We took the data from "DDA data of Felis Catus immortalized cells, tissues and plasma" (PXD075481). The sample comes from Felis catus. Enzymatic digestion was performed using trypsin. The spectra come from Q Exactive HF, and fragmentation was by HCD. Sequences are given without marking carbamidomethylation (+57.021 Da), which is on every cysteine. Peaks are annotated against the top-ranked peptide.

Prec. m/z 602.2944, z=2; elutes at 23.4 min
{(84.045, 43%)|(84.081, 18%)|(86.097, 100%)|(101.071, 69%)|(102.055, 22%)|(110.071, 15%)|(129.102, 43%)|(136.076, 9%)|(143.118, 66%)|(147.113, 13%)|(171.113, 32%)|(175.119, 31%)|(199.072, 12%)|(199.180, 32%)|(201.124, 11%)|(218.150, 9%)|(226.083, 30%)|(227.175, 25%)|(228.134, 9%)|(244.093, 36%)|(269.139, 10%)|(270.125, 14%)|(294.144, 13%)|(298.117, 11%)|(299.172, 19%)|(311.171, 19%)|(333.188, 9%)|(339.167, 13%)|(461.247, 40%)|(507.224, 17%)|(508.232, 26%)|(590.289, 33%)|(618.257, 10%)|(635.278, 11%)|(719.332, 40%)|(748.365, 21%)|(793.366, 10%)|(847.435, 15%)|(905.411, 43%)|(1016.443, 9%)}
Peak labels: 84.045 is immonium E-H2O | 101.071 is immonium Q | 102.055 is immonium E | 143.118 is a2+ | 171.113 is b2+ | 175.119 is y1+ | 299.172 is b3+ | 333.188 is y3+ | 461.247 is y5+ | 508.232 is y9-H2O++ | 590.289 is y6+ | 719.332 is y7+ | 905.411 is y8+ | 1016.443 is y9-NH3+
Call: AVQWEEGASAR
Match confidence: 0.99
Mods: none | Molecular formula: C51H78N16O18 | Precursor mass error: +5.2 ppm | Cleavages seen: 7 of 10 | Protein: Endonuclease domain containing 1 (ENDOD1, A0ABI7XBC2) | Species: Felis catus | Order taken from the database: A1-V2, G7-A8, S9-A10
Probably mixed in: ENIVIQCEAK/2 at m/z 602.30, with 147.113 is y1+ | 218.150 is y2+ | 244.093 is b2+ | 507.224 is y4+ | 635.278 is y5+ | 748.365 is y6+ | 847.435 is y7+